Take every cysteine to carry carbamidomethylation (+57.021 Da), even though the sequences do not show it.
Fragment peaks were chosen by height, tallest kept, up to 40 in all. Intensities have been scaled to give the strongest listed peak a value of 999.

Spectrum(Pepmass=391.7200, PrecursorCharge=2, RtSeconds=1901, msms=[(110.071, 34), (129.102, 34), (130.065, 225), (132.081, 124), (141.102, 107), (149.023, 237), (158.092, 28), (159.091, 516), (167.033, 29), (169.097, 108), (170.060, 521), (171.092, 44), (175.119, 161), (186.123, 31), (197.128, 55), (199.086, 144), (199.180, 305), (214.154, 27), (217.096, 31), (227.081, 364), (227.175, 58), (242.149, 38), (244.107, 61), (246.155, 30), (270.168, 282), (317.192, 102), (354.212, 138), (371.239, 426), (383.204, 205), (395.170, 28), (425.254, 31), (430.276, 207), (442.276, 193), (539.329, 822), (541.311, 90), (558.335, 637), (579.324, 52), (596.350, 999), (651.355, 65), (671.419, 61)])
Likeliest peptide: WGPAPVR - 99%
Mods: none
Precursor error: +2.5 ppm
Explained intensity: 55%
Cleavages seen: 5 of 6
Species: Homo sapiens
Order not fixed by the main ion series: P5-V6
Annotation:
internal-PA-CO: 141.10
y1-NH3: 158.09
Imm-W: 159.09
internal-PA: 169.10
y1: 175.12
internal-PV: 197.13
b2: 244.11
y5(2+): 270.17
y3-NH3: 354.21
y3: 371.24
p-NH3(2+): 383.20
y4-NH3: 425.25
y4: 442.28
y5: 539.33
y6-NH3: 579.32
y6: 596.35

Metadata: Organism: Homo sapiens. The data were collected using HCD fragmentation.